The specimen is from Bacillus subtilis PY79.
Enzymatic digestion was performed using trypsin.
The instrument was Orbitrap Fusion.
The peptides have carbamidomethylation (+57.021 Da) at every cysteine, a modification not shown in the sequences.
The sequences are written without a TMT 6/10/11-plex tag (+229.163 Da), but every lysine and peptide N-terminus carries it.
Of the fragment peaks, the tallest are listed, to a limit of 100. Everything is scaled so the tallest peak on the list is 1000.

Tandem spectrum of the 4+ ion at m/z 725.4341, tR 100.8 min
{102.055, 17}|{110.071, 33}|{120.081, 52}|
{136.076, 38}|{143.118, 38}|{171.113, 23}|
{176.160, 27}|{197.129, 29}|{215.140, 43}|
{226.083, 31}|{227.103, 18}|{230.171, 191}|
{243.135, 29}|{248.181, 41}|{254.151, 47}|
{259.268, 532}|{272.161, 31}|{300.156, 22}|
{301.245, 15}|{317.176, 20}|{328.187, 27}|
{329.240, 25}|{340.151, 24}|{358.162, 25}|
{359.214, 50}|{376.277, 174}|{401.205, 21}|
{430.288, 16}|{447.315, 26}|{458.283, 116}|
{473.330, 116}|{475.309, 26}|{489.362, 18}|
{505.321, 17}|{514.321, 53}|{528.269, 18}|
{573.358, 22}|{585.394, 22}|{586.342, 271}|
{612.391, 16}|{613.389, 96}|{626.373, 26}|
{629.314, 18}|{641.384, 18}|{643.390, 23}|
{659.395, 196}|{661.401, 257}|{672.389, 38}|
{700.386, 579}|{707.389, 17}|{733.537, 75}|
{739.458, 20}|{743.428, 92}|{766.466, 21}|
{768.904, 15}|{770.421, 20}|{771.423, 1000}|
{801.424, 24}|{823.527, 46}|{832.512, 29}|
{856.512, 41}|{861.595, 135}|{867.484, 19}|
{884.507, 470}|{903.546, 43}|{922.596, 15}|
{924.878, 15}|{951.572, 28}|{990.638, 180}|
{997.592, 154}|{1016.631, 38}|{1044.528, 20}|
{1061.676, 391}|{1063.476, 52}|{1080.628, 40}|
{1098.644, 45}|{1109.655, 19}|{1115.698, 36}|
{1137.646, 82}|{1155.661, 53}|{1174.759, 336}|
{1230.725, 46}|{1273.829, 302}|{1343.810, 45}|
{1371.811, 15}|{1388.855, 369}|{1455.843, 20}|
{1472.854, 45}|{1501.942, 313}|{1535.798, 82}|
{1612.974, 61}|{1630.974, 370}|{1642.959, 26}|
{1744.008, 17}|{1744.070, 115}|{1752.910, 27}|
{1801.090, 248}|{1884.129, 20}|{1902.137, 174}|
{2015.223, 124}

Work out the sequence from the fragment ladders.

Precursor (4+) at m/z 725.4341: neutral mass 2897.707 Da.

Stepping through the y ions from the C-terminus, beginning from water plus a proton (19.018):
y1 376.277: +357.259 = K(+229.16)
y2 733.537: +357.260 = K(+229.16)
y3 861.595: +128.058 = Q
y4 990.638: +129.043 = E
y5 1061.676: +71.038 = A
y6 1174.759: +113.083 = L/I
y7 1273.829: +99.070 = V
y8 1388.855: +115.026 = D
y9 1501.942: +113.087 = L/I
y10 1630.974: +129.032 = E
y11 1744.070: +113.096 = L/I
y12 1801.090: +57.020 = G
y13 1902.137: +101.047 = T
y14 2015.223: +113.086 = L/I
Step from the final y ion to the whole peptide (MH+): 883.49 = residues left unassigned

In the b series, reading runs from the N-terminus and begins at a proton (1.007):
b1 359.214: +358.207 = E with the terminal +229.16
b2 458.283: +99.069 = V
b3 586.342: +128.059 = Q
b4 700.386: +114.044 = N
b5 771.423: +71.037 = A
b6 884.507: +113.084 = L/I
b7 997.592: +113.085 = L/I
b8 1098.644: +101.052 = T
b9 1155.661: +57.017 = G

matched_peptide = EVQNAILTGIELDVLAEQKK; calculated_mass = 2897.705 Da. The steps do not tell L from I, so the letters chosen there are not shown by the ladders.

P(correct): 99%
Ion assignments:
102.055,imm. E
143.118,int. GI-CO
171.113,int. GI
197.129,int. LT-H2O
215.140,int. LT
230.171,cleaved tag
243.135,int. IE
254.151,int. LTG-H2O
272.161,int. LTG
300.156,int. GIE
328.187,int. LDV
340.151,int. ELD-H2O
358.162,int. ELD
359.214,b1
376.277,y1
401.205,int. TGIE
430.288,a2
458.283,b2
586.342,b3
672.389,a4
700.386,b4
733.537,y2
743.428,a5
771.423,b5
856.512,a6
861.595,y3
867.484,b6-NH3
884.507,b6
951.572,y13^2
990.638,y4
997.592,b7
1061.676,y5
1080.628,b8-H2O
1098.644,b8
1137.646,b9-H2O
1155.661,b9
1174.759,y6
1273.829,y7
1388.855,y8
1501.942,y9
1612.974,y10-H2O
1630.974,y10
1744.070,y11
1801.090,y12
1884.129,y13-H2O
1902.137,y13
2015.223,y14